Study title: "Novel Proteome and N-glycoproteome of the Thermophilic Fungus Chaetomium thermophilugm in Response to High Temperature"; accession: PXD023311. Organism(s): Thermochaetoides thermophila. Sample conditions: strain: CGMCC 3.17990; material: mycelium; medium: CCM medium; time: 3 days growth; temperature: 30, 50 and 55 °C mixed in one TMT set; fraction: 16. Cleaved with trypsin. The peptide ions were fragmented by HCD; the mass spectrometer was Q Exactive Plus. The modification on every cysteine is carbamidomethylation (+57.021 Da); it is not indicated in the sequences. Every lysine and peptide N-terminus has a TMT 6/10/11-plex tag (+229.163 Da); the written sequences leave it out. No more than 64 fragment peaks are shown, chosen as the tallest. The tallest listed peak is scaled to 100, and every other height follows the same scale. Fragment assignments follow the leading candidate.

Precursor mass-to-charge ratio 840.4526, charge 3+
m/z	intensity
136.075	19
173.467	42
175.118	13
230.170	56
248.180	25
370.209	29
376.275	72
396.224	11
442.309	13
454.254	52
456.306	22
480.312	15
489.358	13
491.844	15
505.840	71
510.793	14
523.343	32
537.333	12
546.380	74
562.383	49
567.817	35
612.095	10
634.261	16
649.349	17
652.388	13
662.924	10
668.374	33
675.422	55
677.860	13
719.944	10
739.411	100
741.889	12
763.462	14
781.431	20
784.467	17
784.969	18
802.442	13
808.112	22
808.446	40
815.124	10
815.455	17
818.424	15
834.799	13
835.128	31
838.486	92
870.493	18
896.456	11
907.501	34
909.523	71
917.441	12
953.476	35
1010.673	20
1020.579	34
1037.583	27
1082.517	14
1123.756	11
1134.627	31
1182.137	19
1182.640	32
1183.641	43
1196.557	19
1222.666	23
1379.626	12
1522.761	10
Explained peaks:
* 376.275 = y1 +K
* 489.358 = y2 +L
* 546.380 = y3 +G
* 675.422 = y4 +E
* 838.486 = y5 +Y
* 909.523 = y6 +A
* 1037.583 = y7 +Q
* 1222.666 = y9 +GQ
* 480.312 = b2 +IH
* 537.333 = b3 +G
* 668.374 = b4 +M
* 739.411 = b5 +A
* 370.209 = b5^2
* 907.501 = b7 +PA
* 454.254 = b7^2
* 1020.579 = b8 +L
* 510.793 = b8^2
* 1134.627 = b9 +N
* 567.817 = b9^2
* 649.349 = b10^2 +Y
* 677.860 = b11^2 +G
* 741.889 = b12^2 +Q
* 396.224 = int. PALN
* 136.075 = immonium Y
* 230.170 = cleaved tag
Candidate peptides:
1) IHGMAPALNYGQQAYEGLK: high
Modifications: only the fixed ones
Theoretical neutral mass: 2518.3408 Da
Precursor mass error: -1.9 ppm
Share of listed intensity explained: 53%
Backbone bonds with an ion: 16 of 18
Source protein: Branched-chain amino acid aminotransferase-like protein (CTHT_0055720, G0SC31)
Organism: Chaetomium thermophilum
Order not shown by the fragments: I1-H2, P6-A7